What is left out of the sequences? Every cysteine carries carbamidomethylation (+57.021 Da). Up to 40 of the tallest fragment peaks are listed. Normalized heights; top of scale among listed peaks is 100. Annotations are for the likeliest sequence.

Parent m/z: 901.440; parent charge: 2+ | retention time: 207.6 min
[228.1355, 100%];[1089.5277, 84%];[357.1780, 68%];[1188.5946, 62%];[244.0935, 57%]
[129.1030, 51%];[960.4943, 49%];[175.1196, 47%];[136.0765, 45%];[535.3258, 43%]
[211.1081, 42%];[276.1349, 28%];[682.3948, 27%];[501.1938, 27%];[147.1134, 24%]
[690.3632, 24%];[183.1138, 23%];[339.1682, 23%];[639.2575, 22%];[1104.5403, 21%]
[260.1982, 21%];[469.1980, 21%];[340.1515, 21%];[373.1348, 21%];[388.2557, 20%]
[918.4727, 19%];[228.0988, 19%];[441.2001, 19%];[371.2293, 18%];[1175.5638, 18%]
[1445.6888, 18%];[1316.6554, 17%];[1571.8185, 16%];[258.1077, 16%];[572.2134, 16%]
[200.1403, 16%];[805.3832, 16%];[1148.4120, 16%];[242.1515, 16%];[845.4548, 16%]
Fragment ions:
147.1134 → y1
260.1982 → y2
388.2557 → y3
535.3258 → y4
682.3948 → y5
845.4548 → y6
960.4943 → y7
1089.5277 → y8
1188.5946 → y9
1316.6554 → y10
1445.6888 → y11
228.1355 → b2
357.1780 → b3
129.1030 → y1-H2O
371.2293 → y3-NH3
211.1081 → b2-NH3
339.1682 → b3-H2O
340.1515 → b3-NH3
469.1980 → b4-NH3
200.1403 → a2
242.1515 → int. QL
244.0935 → int. NE
258.1077 → int. EQ
276.1349 → int. FQ
373.1348 → int. NEE
501.1938 → int. NEEQ
136.0765 → immonium Y
Candidate: LNEEQVEDYFFQLK, secure
Monoisotopic mass: 1800.8570 Da; Matched intensity: 77%; Bonds covered: 12 of 13; From protein: Nitric oxide synthase, inducible (NOS2, P35228); Position in protein: 1105-1118; Residues the ladder does not order: L1-N2

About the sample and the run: Sample organism: Homo sapiens. The sample: material: colon mucosa biopsy (sigmoid); clinical group: ulcerative colitis (non-inflamed tissue); method: nanoLC C18, Q Exactive Plus, positive DDA, label-free. Digestion was done with trypsin. Fragmentation was carried out by HCD.